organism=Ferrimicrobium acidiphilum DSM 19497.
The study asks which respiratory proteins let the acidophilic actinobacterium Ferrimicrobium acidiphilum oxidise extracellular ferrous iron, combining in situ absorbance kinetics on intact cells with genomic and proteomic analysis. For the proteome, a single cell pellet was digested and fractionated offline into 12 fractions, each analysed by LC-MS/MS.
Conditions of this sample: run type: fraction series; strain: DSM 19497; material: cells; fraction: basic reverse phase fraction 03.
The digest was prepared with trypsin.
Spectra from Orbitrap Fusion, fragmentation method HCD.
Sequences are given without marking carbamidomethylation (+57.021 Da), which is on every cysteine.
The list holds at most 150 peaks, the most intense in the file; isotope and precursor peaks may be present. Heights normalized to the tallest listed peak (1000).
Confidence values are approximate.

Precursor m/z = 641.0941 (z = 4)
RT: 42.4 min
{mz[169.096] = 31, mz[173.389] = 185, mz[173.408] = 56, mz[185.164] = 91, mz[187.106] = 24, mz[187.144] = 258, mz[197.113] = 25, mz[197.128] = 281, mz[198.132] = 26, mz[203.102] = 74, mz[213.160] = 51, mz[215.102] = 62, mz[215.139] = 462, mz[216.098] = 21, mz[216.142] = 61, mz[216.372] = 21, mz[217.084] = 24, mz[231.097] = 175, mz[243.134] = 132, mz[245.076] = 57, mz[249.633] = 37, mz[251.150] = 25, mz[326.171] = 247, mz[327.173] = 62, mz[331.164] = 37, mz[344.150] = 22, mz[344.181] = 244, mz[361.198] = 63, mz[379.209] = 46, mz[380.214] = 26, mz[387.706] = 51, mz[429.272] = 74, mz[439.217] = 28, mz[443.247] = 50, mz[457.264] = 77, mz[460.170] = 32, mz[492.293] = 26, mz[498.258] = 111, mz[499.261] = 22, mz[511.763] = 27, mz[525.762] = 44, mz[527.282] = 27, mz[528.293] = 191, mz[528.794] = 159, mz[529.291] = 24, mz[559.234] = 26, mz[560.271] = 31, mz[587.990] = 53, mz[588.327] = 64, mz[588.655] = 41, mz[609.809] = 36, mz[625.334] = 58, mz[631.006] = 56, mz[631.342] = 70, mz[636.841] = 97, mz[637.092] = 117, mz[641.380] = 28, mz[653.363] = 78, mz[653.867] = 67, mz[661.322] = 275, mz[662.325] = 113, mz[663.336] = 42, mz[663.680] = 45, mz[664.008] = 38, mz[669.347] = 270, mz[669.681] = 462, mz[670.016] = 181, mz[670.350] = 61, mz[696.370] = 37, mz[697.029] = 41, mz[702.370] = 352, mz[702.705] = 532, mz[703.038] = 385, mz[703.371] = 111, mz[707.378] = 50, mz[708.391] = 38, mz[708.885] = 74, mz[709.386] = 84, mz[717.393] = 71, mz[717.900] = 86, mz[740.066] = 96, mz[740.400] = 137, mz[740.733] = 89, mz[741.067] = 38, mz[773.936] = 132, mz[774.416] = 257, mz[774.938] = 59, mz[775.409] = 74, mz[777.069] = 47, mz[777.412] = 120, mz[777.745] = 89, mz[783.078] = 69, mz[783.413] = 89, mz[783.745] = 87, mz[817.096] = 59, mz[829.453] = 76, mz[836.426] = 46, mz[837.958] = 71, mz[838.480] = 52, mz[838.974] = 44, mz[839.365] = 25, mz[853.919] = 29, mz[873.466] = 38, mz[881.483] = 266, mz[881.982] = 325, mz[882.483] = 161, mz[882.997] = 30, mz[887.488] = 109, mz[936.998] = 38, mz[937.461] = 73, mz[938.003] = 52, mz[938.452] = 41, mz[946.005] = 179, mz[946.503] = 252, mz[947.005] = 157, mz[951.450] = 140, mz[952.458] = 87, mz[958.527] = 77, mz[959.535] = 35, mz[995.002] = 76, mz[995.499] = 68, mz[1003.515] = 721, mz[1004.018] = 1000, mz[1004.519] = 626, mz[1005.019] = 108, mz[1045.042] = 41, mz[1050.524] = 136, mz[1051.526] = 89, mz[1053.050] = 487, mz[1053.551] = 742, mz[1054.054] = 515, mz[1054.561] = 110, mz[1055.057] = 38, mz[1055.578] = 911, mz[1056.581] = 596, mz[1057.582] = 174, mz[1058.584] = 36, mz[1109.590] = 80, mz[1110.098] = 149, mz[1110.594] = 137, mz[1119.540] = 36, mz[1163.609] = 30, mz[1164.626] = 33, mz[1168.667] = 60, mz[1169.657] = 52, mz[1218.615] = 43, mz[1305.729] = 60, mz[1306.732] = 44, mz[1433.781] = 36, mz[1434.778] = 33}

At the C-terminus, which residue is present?
R (arginine).

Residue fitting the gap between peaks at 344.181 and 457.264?
A residue mass of 113.084, that of leucine or isoleucine (L/I), matches the observed gap of 113.083.

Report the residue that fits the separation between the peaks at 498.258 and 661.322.
The spacing comes out at 163.064. That corresponds to tyrosine (Y), residue mass 163.063.

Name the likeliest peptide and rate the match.
- LTEIVDESQIQHIPAILYHWR	high, 99%

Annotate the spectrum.
y2 (361.198), y3 (498.258), y3 2+ (249.633), y4 (661.322), y4 2+ (331.164), y5 2+ (387.706), y6 (887.488), y7 (958.527), y8 (1055.578), y8 2+ (528.293), y9 (1168.667), y10 (1305.729), y10 2+ (653.363), y11 (1433.781), y11 2+ (717.393), y12 2+ (773.936), y13 2+ (837.958), y14 2+ (881.483), y14 3+ (587.990), y15 2+ (946.005), y15 3+ (631.006), y16 2+ (1003.515), y16 3+ (669.347), y17 2+ (1053.050), y17 3+ (702.370), y18 2+ (1109.590), y18 3+ (740.066), y19 3+ (783.078), b2 (215.139), b3 (344.181), b4 (457.264), y11-NH3 2+ (708.885), y13-NH3 2+ (829.453), y15-H2O 2+ (936.998), y16-NH3 2+ (995.002), b2-H2O (197.128), b3-H2O (326.171), a2 (187.144), a4 (429.272), precursor-NH3 4+ (636.841), internal-PA (169.096), internal-IV-CO (185.164), internal-VD-CO (187.106), internal-TE-CO (203.102), internal-IV (213.160), internal-VD (215.102), internal-SQ (216.098), internal-ES (217.084), internal-TE (231.097), internal-EI (243.134), internal-DE (245.076), internal-HI (251.150), internal-IQH (379.209), internal-TEIV (443.247), internal-DESQ (460.170), internal-IQHI (492.293), b2-H2O isotope (198.132), b2 isotope (216.142), b3-H2O isotope (327.173), internal-IQH isotope (380.214), y3 isotope (499.261), y8 2+ isotope (528.794), y8 2+ 2nd isotope (529.291), y14 3+ isotope (588.327), y15 3+ isotope (631.342), precursor-NH3 4+ isotope (637.092), y10 2+ isotope (653.867), y4 isotope (662.325), y16 3+ isotope (669.681), y16 3+ 2nd isotope (670.016), y16 3+ 3rd isotope (670.350), y17 3+ isotope (702.705), y17 3+ 2nd isotope (703.038), y17 3+ 3rd isotope (703.371), y11-NH3 2+ isotope (709.386), y11 2+ isotope (717.900), y18 3+ isotope (740.400), y18 3+ 2nd isotope (740.733), y18 3+ 3rd isotope (741.067), y19 3+ isotope (783.413), y19 3+ 2nd isotope (783.745), y14 2+ isotope (881.982), y14 2+ 2nd isotope (882.483), y15 2+ isotope (946.503), y15 2+ 2nd isotope (947.005), y7 isotope (959.535), y16-NH3 2+ isotope (995.499), y16 2+ isotope (1004.018), y16 2+ 2nd isotope (1004.519), y16 2+ 3rd isotope (1005.019), y17 2+ isotope (1053.551), y17 2+ 2nd isotope (1054.054), y17 2+ 3rd isotope (1054.561), y8 isotope (1056.581), y8 2nd isotope (1057.582), y8 3rd isotope (1058.584), y18 2+ isotope (1110.098), y18 2+ 2nd isotope (1110.594), y10 isotope (1306.732), y11 isotope (1434.778)

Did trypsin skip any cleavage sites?
None present.

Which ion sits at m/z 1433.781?
m/z 1433.781 corresponds to y11, i.e. the last 11 residues (QHIPAILYHWR), charge 1+.

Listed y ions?
y2, y3, y4, y5, y6, y7, y8, y9, y10, y11, y12, y13, y14, y15, y16, y17, y18 and y19.

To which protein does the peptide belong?
Hyaluronan synthase (hyaD2, A0A0D8FWF3), residues 340 to 360.